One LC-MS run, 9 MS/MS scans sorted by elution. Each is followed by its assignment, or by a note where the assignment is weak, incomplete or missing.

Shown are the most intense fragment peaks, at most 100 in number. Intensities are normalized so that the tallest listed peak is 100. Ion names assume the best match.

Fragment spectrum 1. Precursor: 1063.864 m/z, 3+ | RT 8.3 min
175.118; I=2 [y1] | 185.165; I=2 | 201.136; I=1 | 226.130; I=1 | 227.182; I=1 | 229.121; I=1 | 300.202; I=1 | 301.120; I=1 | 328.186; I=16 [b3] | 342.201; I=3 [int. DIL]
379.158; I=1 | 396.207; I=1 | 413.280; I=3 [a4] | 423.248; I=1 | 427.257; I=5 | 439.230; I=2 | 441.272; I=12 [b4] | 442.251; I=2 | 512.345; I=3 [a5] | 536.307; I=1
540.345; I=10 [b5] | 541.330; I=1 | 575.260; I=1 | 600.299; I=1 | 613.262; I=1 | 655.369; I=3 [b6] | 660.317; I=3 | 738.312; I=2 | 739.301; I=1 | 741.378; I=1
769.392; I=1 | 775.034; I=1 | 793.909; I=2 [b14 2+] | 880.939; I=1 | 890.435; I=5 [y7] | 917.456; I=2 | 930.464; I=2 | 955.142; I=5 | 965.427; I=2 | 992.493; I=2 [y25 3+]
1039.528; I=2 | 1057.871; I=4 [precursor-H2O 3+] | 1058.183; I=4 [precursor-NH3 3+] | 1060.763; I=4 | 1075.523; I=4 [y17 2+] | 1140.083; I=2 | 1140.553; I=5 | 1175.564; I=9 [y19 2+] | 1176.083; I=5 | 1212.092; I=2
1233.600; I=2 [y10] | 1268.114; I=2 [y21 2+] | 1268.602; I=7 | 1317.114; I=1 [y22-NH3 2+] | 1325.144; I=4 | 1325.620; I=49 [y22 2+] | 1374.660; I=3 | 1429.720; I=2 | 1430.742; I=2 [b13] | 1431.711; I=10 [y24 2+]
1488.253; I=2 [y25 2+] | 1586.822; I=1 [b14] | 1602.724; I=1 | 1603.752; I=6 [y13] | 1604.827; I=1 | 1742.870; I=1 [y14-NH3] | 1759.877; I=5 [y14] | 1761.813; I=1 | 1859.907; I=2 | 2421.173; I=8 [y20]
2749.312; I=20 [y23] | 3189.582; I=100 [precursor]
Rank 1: VDILVN(deam)NAAEQYVRPC(cam)ITEITEQDLER
Probability correct: 75%
Other candidates: VDILVNN(deam)AAEQYVRPC(cam)ITEITEQDLER, probability 10%; other, probability 15%
Same sequence; the site is what is uncertain.

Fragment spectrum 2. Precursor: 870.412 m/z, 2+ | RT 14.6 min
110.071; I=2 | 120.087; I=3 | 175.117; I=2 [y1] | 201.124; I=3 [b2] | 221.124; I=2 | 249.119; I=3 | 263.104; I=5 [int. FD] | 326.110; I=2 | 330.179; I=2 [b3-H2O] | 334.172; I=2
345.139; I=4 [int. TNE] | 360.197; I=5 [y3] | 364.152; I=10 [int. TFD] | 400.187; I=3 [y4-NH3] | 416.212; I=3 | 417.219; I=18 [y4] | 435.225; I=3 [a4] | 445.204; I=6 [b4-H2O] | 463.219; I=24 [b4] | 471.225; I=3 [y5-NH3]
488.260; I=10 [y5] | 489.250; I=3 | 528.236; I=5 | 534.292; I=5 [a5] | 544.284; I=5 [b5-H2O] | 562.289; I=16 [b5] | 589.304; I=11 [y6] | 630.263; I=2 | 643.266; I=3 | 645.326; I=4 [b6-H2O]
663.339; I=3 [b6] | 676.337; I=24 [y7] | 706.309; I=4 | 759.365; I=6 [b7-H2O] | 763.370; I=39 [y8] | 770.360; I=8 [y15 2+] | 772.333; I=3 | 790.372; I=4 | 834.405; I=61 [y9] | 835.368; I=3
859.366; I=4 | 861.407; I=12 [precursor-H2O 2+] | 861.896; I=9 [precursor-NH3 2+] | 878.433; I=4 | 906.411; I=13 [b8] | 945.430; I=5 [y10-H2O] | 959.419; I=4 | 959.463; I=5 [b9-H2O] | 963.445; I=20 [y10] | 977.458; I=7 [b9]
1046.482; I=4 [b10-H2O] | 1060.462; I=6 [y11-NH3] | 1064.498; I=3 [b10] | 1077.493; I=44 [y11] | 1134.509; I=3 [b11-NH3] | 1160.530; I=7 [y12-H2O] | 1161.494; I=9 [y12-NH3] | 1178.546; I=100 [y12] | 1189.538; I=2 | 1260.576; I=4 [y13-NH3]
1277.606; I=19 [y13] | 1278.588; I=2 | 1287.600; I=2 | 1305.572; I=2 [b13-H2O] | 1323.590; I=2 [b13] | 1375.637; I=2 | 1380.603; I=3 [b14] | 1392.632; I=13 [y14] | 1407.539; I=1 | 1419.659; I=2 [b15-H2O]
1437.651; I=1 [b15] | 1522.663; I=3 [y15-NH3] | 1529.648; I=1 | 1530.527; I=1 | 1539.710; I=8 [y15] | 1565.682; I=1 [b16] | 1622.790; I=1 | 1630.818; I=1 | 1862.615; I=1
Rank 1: VTFDVTNEASSTAGGQR
Probability correct: 99%
Other candidates: none found
Cleavages seen: 15 of 16
Order not fixed by the main ion series: V1-T2

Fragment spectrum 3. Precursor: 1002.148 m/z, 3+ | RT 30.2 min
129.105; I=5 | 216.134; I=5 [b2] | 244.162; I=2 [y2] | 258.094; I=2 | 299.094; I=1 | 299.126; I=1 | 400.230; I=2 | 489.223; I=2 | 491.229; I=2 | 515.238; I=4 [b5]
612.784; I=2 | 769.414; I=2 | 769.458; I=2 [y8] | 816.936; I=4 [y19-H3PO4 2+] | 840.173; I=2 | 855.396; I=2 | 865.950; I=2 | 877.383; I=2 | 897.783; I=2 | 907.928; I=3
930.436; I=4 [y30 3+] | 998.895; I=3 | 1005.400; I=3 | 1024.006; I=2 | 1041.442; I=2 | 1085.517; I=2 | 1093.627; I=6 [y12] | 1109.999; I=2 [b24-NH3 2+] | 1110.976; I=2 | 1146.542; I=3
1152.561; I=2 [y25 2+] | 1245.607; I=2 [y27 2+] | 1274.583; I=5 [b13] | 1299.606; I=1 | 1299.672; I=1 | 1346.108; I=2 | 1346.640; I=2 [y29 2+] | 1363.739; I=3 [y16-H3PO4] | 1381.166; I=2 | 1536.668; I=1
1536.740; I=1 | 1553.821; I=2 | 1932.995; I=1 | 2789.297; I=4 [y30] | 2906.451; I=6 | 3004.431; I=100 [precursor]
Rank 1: SKPSDGETGESAKPTASGGS(ph)GPLGLGGGLQPK
Probability correct: 55%
Other candidates: SKPSDGEAGESTKPTASGGS(ph)GPLGLGGGLQPK, probability 20%; SKPSDGEAGESTKPTAS(ph)GGSGPLGLGGGLQPK, probability 15%; other, probability 10%

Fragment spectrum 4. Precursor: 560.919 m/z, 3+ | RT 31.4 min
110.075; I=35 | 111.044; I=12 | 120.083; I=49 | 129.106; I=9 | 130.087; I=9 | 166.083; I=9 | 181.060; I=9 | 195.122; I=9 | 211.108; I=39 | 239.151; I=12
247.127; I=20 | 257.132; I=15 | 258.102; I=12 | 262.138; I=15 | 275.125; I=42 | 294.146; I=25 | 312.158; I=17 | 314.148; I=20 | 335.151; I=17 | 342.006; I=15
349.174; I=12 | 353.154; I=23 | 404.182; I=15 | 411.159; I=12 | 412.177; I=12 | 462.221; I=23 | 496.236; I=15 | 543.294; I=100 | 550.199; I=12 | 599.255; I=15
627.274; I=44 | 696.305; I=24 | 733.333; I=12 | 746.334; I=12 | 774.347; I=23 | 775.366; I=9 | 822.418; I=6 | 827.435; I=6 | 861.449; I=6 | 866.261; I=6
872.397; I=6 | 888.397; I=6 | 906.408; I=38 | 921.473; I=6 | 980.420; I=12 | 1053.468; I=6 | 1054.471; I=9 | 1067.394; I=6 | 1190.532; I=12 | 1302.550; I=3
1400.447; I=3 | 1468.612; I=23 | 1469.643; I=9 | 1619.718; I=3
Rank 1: no peptide assigned

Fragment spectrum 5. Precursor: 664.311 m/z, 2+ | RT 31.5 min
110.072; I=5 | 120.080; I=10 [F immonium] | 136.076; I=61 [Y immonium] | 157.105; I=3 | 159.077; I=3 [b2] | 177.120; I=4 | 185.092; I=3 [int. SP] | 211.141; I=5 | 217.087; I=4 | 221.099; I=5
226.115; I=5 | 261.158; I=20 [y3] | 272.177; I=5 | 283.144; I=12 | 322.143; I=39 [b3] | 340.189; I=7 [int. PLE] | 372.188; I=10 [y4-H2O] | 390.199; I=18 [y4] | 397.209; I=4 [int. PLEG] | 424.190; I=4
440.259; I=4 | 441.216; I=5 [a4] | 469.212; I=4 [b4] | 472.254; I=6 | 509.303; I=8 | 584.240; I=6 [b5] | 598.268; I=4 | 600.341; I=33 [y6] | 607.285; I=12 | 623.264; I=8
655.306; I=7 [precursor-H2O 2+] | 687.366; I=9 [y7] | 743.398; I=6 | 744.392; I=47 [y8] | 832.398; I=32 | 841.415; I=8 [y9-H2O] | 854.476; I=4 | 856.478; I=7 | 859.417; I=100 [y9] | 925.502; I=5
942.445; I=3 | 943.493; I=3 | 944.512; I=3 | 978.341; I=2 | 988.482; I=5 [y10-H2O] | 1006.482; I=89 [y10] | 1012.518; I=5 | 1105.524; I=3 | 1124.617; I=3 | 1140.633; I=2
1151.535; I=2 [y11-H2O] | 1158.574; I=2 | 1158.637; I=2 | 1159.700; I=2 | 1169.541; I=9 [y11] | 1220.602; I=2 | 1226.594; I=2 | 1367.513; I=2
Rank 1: TGYFN(deam)GSPLEGGK
Probability correct: 99%
Other candidates: none found
Cleavages seen: 8 of 12
Order not fixed by the main ion series: T1-G2, P8-L9, G11-K13

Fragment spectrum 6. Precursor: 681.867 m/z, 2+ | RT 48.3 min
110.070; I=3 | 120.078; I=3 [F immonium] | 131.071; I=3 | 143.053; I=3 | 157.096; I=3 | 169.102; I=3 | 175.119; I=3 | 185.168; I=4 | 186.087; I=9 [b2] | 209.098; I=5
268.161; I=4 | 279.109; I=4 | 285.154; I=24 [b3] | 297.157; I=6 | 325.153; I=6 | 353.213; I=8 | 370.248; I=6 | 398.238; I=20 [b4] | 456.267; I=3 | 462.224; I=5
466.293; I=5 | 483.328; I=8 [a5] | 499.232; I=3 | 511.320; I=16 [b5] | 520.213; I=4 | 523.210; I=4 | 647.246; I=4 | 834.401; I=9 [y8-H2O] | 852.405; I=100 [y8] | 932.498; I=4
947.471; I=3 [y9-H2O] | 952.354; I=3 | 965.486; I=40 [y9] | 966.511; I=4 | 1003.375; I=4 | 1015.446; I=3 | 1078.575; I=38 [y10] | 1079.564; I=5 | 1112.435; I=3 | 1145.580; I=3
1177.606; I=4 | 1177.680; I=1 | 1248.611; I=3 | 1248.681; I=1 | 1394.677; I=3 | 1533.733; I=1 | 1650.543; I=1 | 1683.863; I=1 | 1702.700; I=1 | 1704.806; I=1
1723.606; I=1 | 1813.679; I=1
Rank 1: ANVILPSSAFSEK
Probability correct: 85%
Other candidates: other, probability 15%
Cleavages seen: 4 of 12
Order not fixed by the main ion series: A1-N2, P6-K13

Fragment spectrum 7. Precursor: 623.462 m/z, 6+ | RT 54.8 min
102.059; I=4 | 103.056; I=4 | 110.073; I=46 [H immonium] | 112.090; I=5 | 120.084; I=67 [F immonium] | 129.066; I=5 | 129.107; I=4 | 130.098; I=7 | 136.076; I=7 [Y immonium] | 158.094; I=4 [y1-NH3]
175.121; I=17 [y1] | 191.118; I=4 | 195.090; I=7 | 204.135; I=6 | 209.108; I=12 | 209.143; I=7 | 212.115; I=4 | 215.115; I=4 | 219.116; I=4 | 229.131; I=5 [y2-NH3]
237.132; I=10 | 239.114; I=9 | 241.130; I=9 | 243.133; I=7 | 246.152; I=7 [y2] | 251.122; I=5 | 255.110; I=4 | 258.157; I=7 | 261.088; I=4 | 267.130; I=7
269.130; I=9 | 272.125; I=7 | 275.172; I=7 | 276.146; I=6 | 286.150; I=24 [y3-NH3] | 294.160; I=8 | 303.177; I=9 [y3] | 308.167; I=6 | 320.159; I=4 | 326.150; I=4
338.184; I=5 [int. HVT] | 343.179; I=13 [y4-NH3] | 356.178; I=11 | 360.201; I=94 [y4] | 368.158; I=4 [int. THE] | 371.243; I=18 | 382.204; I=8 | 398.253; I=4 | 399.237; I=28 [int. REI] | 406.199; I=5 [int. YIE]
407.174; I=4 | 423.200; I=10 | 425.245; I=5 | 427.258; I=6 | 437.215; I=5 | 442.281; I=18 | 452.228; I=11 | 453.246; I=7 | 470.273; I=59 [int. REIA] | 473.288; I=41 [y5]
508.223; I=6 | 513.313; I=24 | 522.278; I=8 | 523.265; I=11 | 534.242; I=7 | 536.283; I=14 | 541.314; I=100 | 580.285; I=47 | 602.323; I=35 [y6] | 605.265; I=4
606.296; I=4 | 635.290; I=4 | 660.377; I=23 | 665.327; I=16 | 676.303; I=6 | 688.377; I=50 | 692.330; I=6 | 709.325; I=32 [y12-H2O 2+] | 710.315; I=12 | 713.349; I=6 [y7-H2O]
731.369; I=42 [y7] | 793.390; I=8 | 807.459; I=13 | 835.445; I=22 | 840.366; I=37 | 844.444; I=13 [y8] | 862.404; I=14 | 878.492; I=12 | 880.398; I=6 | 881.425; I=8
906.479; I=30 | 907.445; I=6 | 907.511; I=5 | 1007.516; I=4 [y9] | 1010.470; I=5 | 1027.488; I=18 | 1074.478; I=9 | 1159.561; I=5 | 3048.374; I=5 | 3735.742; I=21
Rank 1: TTDDAKREIAAFFAHVTHETGHMC(cam)YIEEIGGAR via the M+2 peak
Probability correct: 90%
Other candidates: none found
Cleavages seen: 9 of 32
Order not fixed by the main ion series: T1-C24

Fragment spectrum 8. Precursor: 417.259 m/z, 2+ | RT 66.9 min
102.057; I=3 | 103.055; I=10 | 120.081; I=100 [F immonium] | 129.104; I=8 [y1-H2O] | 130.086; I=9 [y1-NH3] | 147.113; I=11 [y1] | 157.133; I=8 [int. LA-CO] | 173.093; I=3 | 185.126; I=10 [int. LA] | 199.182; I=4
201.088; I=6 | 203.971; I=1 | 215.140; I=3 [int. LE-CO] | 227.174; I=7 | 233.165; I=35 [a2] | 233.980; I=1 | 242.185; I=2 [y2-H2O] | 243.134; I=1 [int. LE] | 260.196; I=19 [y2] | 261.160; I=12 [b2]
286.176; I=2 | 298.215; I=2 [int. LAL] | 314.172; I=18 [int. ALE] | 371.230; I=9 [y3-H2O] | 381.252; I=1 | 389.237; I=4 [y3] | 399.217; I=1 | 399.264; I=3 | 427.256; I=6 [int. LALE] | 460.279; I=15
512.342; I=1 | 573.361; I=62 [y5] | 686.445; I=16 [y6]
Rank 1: FLALEIK
Probability correct: 85%
Other candidates: other, probability 15%
Cleavages seen: 5 of 6
Order not fixed by the main ion series: A3-L4

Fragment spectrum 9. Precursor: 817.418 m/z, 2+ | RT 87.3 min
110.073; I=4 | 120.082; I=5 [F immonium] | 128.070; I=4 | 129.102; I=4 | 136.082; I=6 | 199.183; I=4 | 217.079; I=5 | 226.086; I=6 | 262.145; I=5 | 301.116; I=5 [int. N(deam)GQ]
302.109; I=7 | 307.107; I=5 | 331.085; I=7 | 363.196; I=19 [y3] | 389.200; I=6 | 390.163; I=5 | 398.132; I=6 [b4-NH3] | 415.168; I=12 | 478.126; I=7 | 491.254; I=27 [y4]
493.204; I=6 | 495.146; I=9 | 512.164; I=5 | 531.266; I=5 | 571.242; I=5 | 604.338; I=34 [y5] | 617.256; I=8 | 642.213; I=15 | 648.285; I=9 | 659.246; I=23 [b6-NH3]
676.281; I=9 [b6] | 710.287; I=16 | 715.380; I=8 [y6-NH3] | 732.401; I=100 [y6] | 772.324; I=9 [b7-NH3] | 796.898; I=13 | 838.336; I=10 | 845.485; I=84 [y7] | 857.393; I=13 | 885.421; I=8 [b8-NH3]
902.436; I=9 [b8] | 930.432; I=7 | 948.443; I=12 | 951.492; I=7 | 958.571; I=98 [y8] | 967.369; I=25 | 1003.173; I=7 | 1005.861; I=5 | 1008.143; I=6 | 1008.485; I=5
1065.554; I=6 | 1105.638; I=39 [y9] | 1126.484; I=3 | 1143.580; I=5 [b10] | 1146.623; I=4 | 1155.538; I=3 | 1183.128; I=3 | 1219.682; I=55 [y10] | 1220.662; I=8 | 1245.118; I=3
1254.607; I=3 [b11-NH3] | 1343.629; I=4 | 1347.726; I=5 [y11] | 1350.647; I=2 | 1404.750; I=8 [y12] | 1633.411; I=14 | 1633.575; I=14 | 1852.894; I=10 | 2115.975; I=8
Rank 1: NN(deam)GQNFLIQLQTSR
Probability correct: 98%
Other candidates: none found
Cleavages seen: 10 of 13
Order not fixed by the main ion series: N1-N2, T12-R14

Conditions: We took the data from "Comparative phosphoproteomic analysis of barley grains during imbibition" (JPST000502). The protease here was trypsin. The experiment used TripleTOF 5600 as its mass spectrometer.